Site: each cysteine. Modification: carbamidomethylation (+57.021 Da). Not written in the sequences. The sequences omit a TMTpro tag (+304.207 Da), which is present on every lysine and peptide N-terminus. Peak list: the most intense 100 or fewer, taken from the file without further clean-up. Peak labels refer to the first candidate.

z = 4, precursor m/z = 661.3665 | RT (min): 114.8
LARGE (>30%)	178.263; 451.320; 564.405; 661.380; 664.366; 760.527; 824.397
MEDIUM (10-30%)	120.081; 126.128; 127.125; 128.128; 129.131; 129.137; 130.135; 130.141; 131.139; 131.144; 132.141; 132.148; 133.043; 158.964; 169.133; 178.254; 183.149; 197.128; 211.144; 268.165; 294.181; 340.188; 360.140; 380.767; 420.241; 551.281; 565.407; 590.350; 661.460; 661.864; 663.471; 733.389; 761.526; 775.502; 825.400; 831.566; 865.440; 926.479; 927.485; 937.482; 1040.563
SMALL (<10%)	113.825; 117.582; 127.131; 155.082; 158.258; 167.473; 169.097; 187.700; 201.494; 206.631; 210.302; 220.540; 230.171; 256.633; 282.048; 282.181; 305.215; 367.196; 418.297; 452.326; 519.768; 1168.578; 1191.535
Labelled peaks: 451.320: y_1, 564.405: y_2, 663.471: y_3, 760.527: y_4, 380.767: y_4^2, 831.566: y_5, 420.241: b_1, 551.281: b_2, 664.366: b_3, 824.397: b_4, 937.482: b_5, 155.082: int(GP), 169.097: int(AP), 169.133: int(PV-CO), 183.149: int(PL-CO), 197.128: int(PV), 211.144: int(PL), 268.165: int(GPL), 282.181: int(PLA), 360.140: int(TEE), 120.081: immonium F, 133.043: immonium C(cam), 305.215: tag ion, 126.128: reporter, 127.125: reporter, 127.131: reporter, 128.128: reporter, 129.131: reporter, 129.137: reporter, 130.135: reporter, 130.141: reporter, 131.139: reporter, 131.144: reporter, 132.141: reporter, 132.148: reporter, 452.326: y_1 isotope, 565.407: y_2 isotope, 761.526: y_4 isotope, 825.400: b_4 isotope
Assignment: DMLCITEETFGPLAPVIK
Chance of being right: 0.99
Chemical formula: C107[13C]14H198N22[15N]4O34S2 | Monoisotopic mass: 2641.4356 Da | Explained intensity: 64% | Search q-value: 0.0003 | Protein match: Succinate-semialdehyde dehydrogenase, mitochondrial (Aldh5a1, Q8BWF0) | Observed mass: 2641.437 Da | Order not fixed by the main ion series: T6-L13

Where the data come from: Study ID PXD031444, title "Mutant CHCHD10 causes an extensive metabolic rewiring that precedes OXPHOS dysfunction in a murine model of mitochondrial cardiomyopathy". The sample was prepared from Mus musculus. Conditions of this sample: material: heart. Proteins were cut into peptides with trypsin. Instrument = Orbitrap Fusion Lumos; fragmentation = HCD.